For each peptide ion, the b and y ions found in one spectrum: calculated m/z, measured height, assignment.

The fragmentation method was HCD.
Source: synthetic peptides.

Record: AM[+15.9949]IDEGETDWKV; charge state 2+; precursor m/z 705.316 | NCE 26
219.080 : 80 [b2]
246.181 : 21 [y2]
332.164 : 15 [b3]
432.261 : 21 [y3]
447.191 : 9 [b4]
547.287 : 9 [y4]
576.233 : 8 [b5]
596.280 : 1 [y10 2+]
648.335 : 9 [y5]
669.798 : 7 [y11 2+]
762.297 : 5 [b7]
777.378 : 4 [y6]
834.399 : 27 [y7]
863.345 : 2 [b8]
963.442 : 23 [y8]
978.372 : 10 [b9]
1078.469 : 67 [y9]
1164.451 : 10 [b10]
1191.553 : 100 [y10]

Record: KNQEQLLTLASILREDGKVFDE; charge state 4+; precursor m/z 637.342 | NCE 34
148.060 : 42 [y1]
250.627 : 3 [b4 2+]
263.087 : 15 [y2]
314.656 : 24 [b5 2+]
371.204 : 20 [b3]
410.156 : 18 [y3]
427.740 : 4 [b7 2+]
478.264 : 22 [b8 2+]
500.246 : 11 [b4]
509.224 : 6 [y4]
531.282 : 2 [y14 3+]
534.806 : 1 [b9 2+]
547.759 : 3 [y9 2+]
570.325 : 2 [b10 2+]
604.301 : 12 [y10 2+]
628.305 : 56 [b5]
637.350 : 35 [b17 3+]
640.354 : 2 [y17 3+]
660.843 : 13 [y11 2+]
694.341 : 9 [y6]
704.359 : 63 [y12 2+]
739.878 : 100 [y13 2+]
741.389 : 78 [b6]
796.420 : 37 [y14 2+]
800.436 : 3 [b21 3+]
846.944 : 67 [y15 2+]
854.473 : 17 [b7]
903.486 : 13 [y16 2+]
955.521 : 12 [b8]
1207.595 : 2 [y10]

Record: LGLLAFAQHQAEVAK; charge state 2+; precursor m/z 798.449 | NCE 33
147.113 : 51 [y1]
171.113 : 18 [b2]
218.150 : 44 [y2]
284.197 : 100 [b3]
317.218 : 21 [y3]
391.711 : 2 [y7 2+]
397.281 : 10 [b4]
446.261 : 8 [y4]
491.259 : 3 [y9 2+]
517.298 : 16 [y5]
564.793 : 17 [y10 2+]
575.822 : 5 [b11 2+]
600.312 : 23 [y11 2+]
615.386 : 6 [b6]
640.343 : 6 [b12 2+]
645.357 : 22 [y6]
656.854 : 27 [y12 2+]
686.424 : 3 [b7]
689.878 : 2 [b13 2+]
713.396 : 11 [y13 2+]
741.907 : 11 [y14 2+]
782.416 : 41 [y7]
814.482 : 3 [b8]
910.474 : 21 [y8]
951.541 : 6 [b9]
981.511 : 52 [y9]
1079.600 : 8 [b10]
1128.580 : 70 [y10]
1150.637 : 7 [b11]
1199.617 : 53 [y11]
1279.679 : 16 [b12]
1312.701 : 13 [y12]
1378.748 : 8 [b13]

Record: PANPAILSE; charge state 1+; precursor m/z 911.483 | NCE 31
169.097 : 24 [b2]
235.092 : 5 [y2]
283.140 : 100 [b3]
380.193 : 14 [b4]
451.230 : 86 [b5]
461.261 : 2 [y4]
564.314 : 63 [b6]
629.350 : 25 [y6]
677.398 : 17 [b7]
764.430 : 5 [b8]

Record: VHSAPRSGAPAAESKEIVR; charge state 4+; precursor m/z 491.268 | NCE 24
175.119 : 3 [y1]
237.135 : 30 [b2]
322.708 : 2 [y5 2+]
324.167 : 2 [b3]
366.224 : 19 [y6 2+]
387.271 : 2 [y3]
430.745 : 1 [y7 2+]
432.228 : 2 [b9 2+]
466.264 : 1 [y8 2+]
480.754 : 2 [b10 2+]
490.939 : 5 [y14 3+]
516.314 : 9 [y4]
523.290 : 2 [y15 3+]
525.934 : 2 [b16 3+]
546.969 : 5 [y16 3+]
550.309 : 2 [y10 2+]
551.791 : 5 [b12 2+]
575.980 : 100 [y17 3+]
616.313 : 10 [b13 2+]
621.666 : 7 [y18 3+]
644.409 : 2 [y5]
659.829 : 1 [b14 2+]
731.441 : 2 [y6]

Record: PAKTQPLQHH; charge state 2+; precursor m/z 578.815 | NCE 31
156.077 : 100 [y1]
169.097 : 9 [b2]
293.136 : 10 [y2]
297.192 : 12 [b3]
421.194 : 3 [y3]
494.770 : 13 [y8 2+]
501.280 : 3 [b9 2+]
526.298 : 10 [b5]
530.288 : 7 [y9 2+]
534.278 : 2 [y4]
623.351 : 2 [b6]
631.331 : 34 [y5]
759.390 : 2 [y6]
860.437 : 17 [y7]
864.494 : 4 [b8]
988.532 : 4 [y8]
1001.553 : 13 [b9]
1059.569 : 3 [y9]

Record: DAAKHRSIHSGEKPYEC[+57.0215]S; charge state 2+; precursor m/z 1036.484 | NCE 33
187.071 : 3 [b2]
266.081 : 8 [y2]
395.123 : 9 [y3]
552.289 : 4 [b10 2+]
558.186 : 5 [y4]
580.800 : 4 [b11 2+]
645.321 : 11 [b12 2+]
655.239 : 100 [y5]
679.363 : 9 [b6]
709.368 : 36 [b13 2+]
757.895 : 9 [b14 2+]
783.334 : 24 [y6]
839.426 : 29 [b15 2+]
843.886 : 11 [y14 2+]
879.480 : 12 [b8]
903.948 : 61 [b16 2+]
907.934 : 9 [y15 2+]
969.398 : 9 [y8]
978.971 : 32 [y17 2+]
983.963 : 19 [b17 2+]
1016.538 : 21 [b9]
1056.430 : 13 [y9]
1103.570 : 5 [b10]
1193.489 : 10 [y10]
1289.635 : 13 [b12]
1417.729 : 36 [b13]

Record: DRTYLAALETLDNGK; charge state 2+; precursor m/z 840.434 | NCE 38
147.113 : 50 [y1]
204.134 : 96 [y2]
272.135 : 13 [b2]
318.177 : 72 [y3]
373.183 : 11 [b3]
396.206 : 14 [b7 2+]
433.204 : 38 [y4]
452.748 : 3 [b8 2+]
536.246 : 6 [b4]
546.288 : 19 [y5]
647.336 : 13 [y6]
649.330 : 23 [b5]
720.367 : 40 [b6]
776.378 : 14 [y7]
791.405 : 100 [b7]
904.489 : 51 [b8]
960.500 : 3 [y9]
1033.531 : 65 [b9]
1134.579 : 24 [b10]
1247.663 : 13 [b11]
1362.690 : 47 [b12]

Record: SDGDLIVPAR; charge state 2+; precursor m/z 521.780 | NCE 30
175.119 : 8 [y1]
203.066 : 28 [b2]
260.088 : 11 [b3]
343.209 : 57 [y3]
375.115 : 31 [b4]
442.277 : 93 [y4]
488.199 : 20 [b5]
555.361 : 100 [y5]
601.283 : 8 [b6]
668.445 : 39 [y6]
700.351 : 2 [b7]
783.472 : 9 [y7]
840.494 : 32 [y8]
955.521 : 2 [y9]